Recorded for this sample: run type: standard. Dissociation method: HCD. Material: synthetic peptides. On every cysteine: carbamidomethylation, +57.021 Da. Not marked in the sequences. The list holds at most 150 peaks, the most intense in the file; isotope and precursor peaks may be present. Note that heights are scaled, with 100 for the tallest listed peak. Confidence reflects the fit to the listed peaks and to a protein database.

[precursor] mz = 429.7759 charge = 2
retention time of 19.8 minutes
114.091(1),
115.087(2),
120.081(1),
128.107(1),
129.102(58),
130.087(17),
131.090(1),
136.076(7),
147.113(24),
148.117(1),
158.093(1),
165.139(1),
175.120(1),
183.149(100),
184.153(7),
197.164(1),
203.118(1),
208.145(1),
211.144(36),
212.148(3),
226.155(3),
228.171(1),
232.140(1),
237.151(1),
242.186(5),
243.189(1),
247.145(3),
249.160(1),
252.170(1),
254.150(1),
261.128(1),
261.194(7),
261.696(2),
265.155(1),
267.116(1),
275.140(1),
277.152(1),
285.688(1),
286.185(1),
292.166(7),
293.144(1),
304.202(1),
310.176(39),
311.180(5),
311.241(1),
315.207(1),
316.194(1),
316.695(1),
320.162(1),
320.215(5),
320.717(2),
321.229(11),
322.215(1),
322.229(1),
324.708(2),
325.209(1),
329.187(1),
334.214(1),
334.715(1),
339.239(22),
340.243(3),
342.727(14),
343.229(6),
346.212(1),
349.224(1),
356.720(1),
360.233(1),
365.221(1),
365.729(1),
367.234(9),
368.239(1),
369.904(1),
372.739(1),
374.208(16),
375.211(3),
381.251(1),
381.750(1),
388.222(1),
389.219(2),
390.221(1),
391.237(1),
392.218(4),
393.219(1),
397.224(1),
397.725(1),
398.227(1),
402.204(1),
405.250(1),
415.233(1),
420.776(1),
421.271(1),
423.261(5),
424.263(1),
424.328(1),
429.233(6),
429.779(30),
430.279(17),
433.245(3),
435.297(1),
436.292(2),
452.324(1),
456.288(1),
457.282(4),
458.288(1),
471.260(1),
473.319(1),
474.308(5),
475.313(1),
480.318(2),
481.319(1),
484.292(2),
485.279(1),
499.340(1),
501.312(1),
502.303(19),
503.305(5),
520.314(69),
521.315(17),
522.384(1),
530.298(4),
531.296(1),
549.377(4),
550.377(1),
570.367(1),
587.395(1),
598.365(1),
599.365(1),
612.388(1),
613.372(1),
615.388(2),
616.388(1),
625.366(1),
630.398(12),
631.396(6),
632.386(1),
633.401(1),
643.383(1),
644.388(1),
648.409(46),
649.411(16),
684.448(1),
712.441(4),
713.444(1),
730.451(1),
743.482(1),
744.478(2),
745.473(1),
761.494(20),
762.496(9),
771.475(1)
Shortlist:
1. PIKPIYK | 99%
Elemental formula: C43H71N9O9
Mass error: -0.3 ppm
Share of listed intensity explained: 80%
Cleavages seen: 6 of 6
Precursor neutral mass: 857.537 Da
Peak assignments: 147.113 -> y1+ +K, 310.176 -> y2+ +Y, 423.261 -> y3+ +I, 520.314 -> y4+ +P, 648.409 -> y5+ +K, 324.708 -> y5++, 761.494 -> y6+ +I, 381.251 -> y6++, 211.144 -> b2+ +PI, 339.239 -> b3+ +K, 436.292 -> b4+ +P, 549.377 -> b5+ +I, 712.441 -> b6+ +Y, 356.720 -> b6++, 129.102 -> y1-H2O+, 130.087 -> y1-NH3+, 292.166 -> y2-H2O+, 405.250 -> y3-H2O+, 502.303 -> y4-H2O+, 316.194 -> y5-NH3++, 372.739 -> y6-NH3++, 321.229 -> b3-H2O+, 322.215 -> b3-NH3+, 183.149 -> a2+, 311.241 -> a3+, 684.448 -> a6+, 420.776 -> parent-H2O++, 429.779 -> parent++, 226.155 -> int(KP), 242.186 -> int(IK), 374.208 -> int(PIY), 452.324 -> int(IKPI), 136.076 -> imm. Y, 131.090 -> y1-NH3+ M+1, 148.117 -> y1+ M+1, 184.153 -> a2+ M+1, 212.148 -> b2+ M+1, 243.189 -> int(IK) M+1, 311.180 -> y2+ M+1, 316.695 -> y5-NH3++ M+1, 322.229 -> b3-H2O+ M+1, 325.209 -> y5++ M+1, 340.243 -> b3+ M+1, 375.211 -> int(PIY) M+1, 381.750 -> y6++ M+1, 424.263 -> y3+ M+1, 430.279 -> parent++ M+1, 503.305 -> y4-H2O+ M+1, 521.315 -> y4+ M+1, 550.377 -> b5+ M+1, 649.411 -> y5+ M+1, 713.444 -> b6+ M+1, 762.496 -> y6+ M+1